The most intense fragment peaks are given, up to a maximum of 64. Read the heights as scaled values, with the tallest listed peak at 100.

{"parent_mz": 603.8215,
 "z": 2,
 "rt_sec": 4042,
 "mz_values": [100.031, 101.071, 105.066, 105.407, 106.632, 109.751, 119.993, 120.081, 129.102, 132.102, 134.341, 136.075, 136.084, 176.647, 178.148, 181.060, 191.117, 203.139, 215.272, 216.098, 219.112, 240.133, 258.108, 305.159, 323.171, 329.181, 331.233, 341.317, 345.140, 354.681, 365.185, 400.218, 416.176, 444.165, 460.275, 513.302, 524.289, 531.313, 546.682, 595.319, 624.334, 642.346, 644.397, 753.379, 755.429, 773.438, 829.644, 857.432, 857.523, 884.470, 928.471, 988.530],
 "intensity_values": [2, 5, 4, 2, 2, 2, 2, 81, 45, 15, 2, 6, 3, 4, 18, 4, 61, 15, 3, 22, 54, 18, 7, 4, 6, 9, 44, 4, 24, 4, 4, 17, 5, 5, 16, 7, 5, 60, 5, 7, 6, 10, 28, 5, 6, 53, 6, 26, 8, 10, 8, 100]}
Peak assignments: 132.102 = y1; 203.139 = y2; 331.233 = y3; 460.275 = y4; 531.313 = y5; 644.397 = y6; 773.438 = y7; 988.530 = y9; 219.112 = b2; 513.302 = y5-H2O; 755.429 = y7-H2O; 884.470 = y8-NH3; 191.117 = a2; 216.098 = int(SQ); 258.108 = int(QE); 329.181 = int(AEK); 345.140 = int(SQE); 400.218 = int(AEKA); 416.176 = int(ASQE); 101.071 = Q immonium; 120.081 = F immonium
Best hit: FASQEIAEKAL, tentative, 50% or FASQELAEKAL, tentative, 50%
Leucine and isoleucine cannot be told apart here.
Observed mass: 1205.628 Da

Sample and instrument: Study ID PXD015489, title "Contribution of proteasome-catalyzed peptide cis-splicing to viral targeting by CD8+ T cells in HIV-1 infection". Sample species: Homo sapiens. Conditions of this sample: strain: CD4.221 HLA-C*03:03 transfectant; material: B cell line cells; treatment: HIV-1 NL4-3 infection; extract: HLA class I-bound peptides (W6/32 immunoprecipitation). No protease was used to prepare these peptides. What were the spectra measured on? Orbitrap Fusion Lumos.